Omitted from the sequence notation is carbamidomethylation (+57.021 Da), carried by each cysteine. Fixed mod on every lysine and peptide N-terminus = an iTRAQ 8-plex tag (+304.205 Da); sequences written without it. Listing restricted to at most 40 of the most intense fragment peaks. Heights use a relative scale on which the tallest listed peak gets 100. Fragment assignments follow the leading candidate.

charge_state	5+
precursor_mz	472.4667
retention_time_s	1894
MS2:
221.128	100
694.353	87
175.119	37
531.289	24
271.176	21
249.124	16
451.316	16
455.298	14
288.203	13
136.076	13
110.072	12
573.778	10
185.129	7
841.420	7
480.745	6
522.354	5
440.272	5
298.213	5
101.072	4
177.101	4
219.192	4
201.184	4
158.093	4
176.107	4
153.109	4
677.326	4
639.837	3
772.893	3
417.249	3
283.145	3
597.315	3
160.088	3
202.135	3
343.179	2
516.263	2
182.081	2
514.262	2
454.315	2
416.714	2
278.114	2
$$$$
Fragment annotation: 451.316: y1, 136.076: immonium Y, 110.072: immonium H, 440.272: a1, 639.837: b8²⁺, 772.893: b10²⁺, 597.315: b2
Likeliest peptide: YEPREEGLHELHIK [strong]
Bond coverage: 4 of 13 | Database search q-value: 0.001 | From protein: Putative filamin-A isoform X4 (C7M84_021889, A0A3R7Q393) | Precursor neutral mass: 2357.297 Da | Order not shown by the fragments: Y1-E2, P3-L8, H9-E10, L11-I13

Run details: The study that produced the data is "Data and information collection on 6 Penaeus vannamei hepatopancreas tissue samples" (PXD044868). Species of origin: Penaeus vannamei. Recorded for this sample: material: hepatopancreas; treatment: white spot syndrome virus infection; time: 12 h post infection. Digestion protease: trypsin. Measured on Q Exactive HF.